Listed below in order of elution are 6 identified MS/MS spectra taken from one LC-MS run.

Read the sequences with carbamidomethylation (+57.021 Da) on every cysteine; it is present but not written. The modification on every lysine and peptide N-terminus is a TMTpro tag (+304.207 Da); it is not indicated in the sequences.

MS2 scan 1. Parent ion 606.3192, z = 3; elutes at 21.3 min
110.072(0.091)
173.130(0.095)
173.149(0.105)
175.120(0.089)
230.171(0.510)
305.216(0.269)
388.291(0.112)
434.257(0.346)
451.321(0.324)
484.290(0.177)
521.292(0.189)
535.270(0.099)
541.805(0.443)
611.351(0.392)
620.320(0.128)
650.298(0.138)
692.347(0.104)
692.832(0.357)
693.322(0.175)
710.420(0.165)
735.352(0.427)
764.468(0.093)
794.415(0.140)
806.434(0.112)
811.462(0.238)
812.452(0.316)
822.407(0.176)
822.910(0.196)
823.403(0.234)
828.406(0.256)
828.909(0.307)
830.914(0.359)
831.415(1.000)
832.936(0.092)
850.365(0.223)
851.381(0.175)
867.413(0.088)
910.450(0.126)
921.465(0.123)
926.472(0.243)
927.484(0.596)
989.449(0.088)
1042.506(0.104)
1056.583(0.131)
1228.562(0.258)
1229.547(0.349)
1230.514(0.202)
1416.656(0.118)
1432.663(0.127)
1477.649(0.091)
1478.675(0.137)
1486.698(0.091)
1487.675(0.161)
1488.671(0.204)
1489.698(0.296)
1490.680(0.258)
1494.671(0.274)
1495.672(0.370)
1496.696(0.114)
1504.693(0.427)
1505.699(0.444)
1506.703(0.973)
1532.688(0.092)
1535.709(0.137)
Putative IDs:
1. EGEDDRTVCK [very strong]
Explained peaks:
ion	m/z
tag ion	305.216
b(1)	434.257
y(1)	451.321
y(5)^2+	484.290
y(6)^2+	541.805
y(2)	611.351
b(3)	620.320
y(9)^2+	692.347
y(3)	710.420
b(4)	735.352
y(4)	811.462
b(5)	850.365
b(6)-NH3	989.449

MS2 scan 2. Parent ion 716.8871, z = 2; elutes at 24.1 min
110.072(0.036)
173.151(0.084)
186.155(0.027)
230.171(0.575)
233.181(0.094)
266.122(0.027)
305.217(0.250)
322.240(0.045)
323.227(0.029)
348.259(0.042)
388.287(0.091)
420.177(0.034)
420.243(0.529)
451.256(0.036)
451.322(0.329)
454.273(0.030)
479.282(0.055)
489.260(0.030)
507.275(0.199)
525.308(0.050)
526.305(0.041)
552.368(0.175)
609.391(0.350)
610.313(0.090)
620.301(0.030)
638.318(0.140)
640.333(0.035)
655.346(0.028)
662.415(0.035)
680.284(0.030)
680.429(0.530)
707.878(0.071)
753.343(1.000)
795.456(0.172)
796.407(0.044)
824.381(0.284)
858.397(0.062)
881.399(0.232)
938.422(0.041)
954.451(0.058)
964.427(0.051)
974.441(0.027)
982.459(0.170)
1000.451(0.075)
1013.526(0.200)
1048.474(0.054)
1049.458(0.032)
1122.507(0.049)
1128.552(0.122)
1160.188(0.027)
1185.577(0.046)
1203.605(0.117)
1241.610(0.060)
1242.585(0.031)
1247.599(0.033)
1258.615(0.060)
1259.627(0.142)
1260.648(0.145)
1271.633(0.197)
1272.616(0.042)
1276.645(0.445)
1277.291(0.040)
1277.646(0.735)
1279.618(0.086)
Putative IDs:
1. DSMDAGTK [very strong]
Explained peaks:
ion	m/z
tag ion	305.217
b(1)	420.243
y(1)	451.322
a(2)	479.282
b(2)-H2O	489.260
b(2)	507.275
y(2)	552.368
y(3)	609.391
b(3)-H2O	620.301
b(3)	638.318
y(4)-H2O	662.415
y(4)	680.429
parent-H2O^2+	707.878
b(4)	753.343
y(5)	795.456
b(5)	824.381
b(6)	881.399
a(7)	954.451
b(7)	982.459
y(7)	1013.526

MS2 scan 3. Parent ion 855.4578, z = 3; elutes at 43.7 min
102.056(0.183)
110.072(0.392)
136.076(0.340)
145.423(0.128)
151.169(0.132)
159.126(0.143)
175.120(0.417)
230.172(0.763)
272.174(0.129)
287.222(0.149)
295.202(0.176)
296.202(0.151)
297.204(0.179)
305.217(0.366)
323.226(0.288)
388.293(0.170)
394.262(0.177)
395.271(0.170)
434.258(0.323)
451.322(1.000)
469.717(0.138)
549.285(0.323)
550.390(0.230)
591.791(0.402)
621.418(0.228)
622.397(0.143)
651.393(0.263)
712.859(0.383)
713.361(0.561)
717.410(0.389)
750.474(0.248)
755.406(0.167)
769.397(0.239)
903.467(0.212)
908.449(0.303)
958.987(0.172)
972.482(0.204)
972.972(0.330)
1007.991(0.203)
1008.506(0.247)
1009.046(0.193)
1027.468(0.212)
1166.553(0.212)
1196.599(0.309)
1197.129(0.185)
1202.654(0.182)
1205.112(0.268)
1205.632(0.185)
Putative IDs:
1. EDTNRFDLELYNEAVK [very strong]
Explained peaks:
ion	m/z
immonium E	102.056
immonium Y	136.076
tag ion	305.217
b(1)	434.258
y(1)	451.322
b(2)	549.285
y(2)	550.390
b(7)^2+	591.791
b(9)^2+	712.859
b(9)^2+ isotope	713.361
y(4)	750.474
b(10)^2+	769.397
b(14)^2+	1007.991

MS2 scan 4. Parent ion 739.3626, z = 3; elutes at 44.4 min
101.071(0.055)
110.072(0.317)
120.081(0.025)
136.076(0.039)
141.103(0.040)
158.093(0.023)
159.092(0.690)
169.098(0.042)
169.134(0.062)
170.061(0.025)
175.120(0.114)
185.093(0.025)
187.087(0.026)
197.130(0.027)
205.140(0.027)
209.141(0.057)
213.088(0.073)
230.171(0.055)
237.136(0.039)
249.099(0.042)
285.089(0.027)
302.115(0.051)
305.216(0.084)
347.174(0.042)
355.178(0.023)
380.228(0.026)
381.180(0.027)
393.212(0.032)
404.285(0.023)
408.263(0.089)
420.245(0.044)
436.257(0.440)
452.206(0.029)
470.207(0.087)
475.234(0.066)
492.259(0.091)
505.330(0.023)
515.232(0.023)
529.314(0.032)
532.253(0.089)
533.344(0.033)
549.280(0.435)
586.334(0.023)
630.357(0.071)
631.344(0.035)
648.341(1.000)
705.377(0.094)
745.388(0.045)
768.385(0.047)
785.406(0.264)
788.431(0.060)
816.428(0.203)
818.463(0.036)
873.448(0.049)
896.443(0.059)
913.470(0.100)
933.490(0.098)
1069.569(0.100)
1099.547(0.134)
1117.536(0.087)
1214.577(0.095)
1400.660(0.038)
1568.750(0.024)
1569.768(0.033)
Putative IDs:
1. MPDPAWDWQHVGPGYR [very strong]
Explained peaks:
ion	m/z
immonium Q	101.071
immonium H	110.072
immonium Y	136.076
internal PA-CO	141.103
y(1)-NH3	158.093
immonium W	159.092
internal PA	169.098
y(1)	175.120
internal PD-CO	185.093
internal HV-CO	209.141
internal PD	213.088
internal HV	237.136
internal WD	302.115
tag ion	305.216
internal PAW	355.178
internal PDPA	381.180
y(7)^2+	393.212
a(1)	408.263
b(1)	436.257
internal WQH	452.206
internal DPAW	470.207
y(4)-NH3	475.234
y(4)	492.259
y(5)-NH3	532.253
y(5)	549.280
b(3)	648.341
b(4)	745.388
y(7)-NH3	768.385
y(7)	785.406
a(5)	788.431
b(5)	816.428
y(8)-NH3	896.443
y(8)	913.470
y(9)	1099.547
b(7)	1117.536
y(10)	1214.577
y(11)	1400.660
b(10)	1568.750

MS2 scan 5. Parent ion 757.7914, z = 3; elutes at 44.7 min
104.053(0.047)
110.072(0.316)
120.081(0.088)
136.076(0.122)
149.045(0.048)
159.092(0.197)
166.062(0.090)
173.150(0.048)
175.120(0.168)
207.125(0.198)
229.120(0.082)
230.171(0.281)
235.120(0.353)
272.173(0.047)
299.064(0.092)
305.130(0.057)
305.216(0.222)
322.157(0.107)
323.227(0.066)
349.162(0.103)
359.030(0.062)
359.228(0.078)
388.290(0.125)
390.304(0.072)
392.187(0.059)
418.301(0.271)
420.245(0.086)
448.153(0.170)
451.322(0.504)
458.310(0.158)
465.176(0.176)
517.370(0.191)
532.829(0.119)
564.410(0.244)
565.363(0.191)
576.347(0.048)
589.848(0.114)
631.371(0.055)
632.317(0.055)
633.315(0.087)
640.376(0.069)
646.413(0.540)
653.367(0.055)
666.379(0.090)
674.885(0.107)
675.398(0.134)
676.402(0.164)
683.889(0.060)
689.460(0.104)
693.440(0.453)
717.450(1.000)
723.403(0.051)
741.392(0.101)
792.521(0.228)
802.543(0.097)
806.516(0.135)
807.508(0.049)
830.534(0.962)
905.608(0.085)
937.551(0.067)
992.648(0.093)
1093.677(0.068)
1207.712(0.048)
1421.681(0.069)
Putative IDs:
1. LVEALPHNTSLVELK [very strong]
Explained peaks:
ion	m/z
immonium H	110.072
internal PH-CO	207.125
internal VE	229.120
internal PH	235.120
tag ion	305.216
internal PHN	349.162
a(1)	390.304
b(1)	418.301
y(1)	451.322
b(2)	517.370
b(7)^2+	532.829
y(2)	564.410
b(8)^2+	589.848
b(9)-H2O^2+	631.371
b(9)^2+	640.376
b(3)	646.413
b(10)-H2O^2+	674.885
b(10)^2+	683.889
a(4)	689.460
b(4)	717.450
y(4)	792.521
a(5)	802.543
b(5)	830.534
y(5)	905.608
y(6)	992.648
y(7)	1093.677

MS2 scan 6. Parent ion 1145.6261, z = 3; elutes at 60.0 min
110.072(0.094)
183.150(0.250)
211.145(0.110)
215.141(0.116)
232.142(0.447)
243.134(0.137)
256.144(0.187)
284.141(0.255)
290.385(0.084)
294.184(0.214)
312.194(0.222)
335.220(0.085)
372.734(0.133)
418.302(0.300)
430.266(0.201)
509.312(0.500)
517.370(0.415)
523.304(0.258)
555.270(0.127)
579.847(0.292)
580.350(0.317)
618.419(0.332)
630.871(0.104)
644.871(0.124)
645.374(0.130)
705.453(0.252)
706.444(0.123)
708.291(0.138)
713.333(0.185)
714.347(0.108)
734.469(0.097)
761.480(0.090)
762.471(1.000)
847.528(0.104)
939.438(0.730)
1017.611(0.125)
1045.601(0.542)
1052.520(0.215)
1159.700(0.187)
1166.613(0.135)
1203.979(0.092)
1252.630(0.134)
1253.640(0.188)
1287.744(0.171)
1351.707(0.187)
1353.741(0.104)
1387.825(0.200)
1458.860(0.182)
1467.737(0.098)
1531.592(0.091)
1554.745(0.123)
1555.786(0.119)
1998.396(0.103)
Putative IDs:
1. LVTSGPWLEVAPITLSDVSIIPESAHADGR [strong]
Explained peaks:
ion	m/z
immonium H	110.072
internal PI-CO	183.150
internal PI	211.145
internal IT	215.141
y(2)	232.142
internal LE	243.134
internal PW-CO	256.144
internal PW	284.141
internal PIT-H2O	294.184
internal PIT	312.194
b(1)	418.302
b(2)	517.370
y(5)	555.270
b(3)	618.419
b(4)	705.453
y(7)	713.333
b(5)	762.471
y(9)	939.438
a(7)	1017.611
b(7)	1045.601
y(10)	1052.520
y(12)	1252.630
y(12) isotope	1253.640
b(9)	1287.744
y(13)	1351.707

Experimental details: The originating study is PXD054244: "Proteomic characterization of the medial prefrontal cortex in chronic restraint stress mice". The sample analysed here came from Mus musculus. Recorded for this sample: material: medial prefrontal cortex. Digestion enzyme: trypsin. Mass spectrometer used: Orbitrap Fusion Lumos.